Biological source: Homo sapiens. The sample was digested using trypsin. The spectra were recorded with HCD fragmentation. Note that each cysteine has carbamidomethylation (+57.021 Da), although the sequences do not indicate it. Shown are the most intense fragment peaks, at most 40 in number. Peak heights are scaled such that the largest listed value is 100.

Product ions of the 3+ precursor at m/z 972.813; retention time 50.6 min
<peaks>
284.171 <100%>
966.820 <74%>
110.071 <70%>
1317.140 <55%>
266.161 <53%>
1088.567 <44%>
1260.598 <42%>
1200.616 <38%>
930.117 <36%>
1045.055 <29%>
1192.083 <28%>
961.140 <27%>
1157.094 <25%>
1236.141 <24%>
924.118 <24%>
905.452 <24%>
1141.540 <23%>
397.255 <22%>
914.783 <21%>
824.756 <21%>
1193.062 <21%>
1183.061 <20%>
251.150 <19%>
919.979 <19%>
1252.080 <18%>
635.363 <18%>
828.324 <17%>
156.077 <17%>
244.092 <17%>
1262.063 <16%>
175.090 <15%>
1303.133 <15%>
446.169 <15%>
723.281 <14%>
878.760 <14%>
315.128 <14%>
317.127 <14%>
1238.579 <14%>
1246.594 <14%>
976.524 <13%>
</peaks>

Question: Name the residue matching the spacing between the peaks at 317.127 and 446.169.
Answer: With a residue mass of 129.043, glutamate (E) matches the gap of 129.042.

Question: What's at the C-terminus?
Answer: That is lysine (K).

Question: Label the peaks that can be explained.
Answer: y2 284.171; y3 397.255; y5 635.363; y15^2 919.979; y16^2 976.524; y17^2 1045.055; y18^2 1088.567; y19^2 1157.094; y20^2 1200.616; y21^2 1236.141; y23^3 905.452; b3 317.127; b4 446.169; b8 828.324; b20^2 1141.540; b22^2 1260.598; b23^2 1317.140; y2-H2O 266.161; b7-H2O 723.281; b21-H2O^2 1183.061; b22-NH3^2 1252.080; a2 175.090; precursor-H2O^3 966.820; int NE 244.092; int HL 251.150; int NEA 315.128; immonium H 110.071

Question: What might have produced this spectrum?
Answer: AMNEASHSHLGMLVFREEIETHLHK
Confidence: confident
Close rivals: none close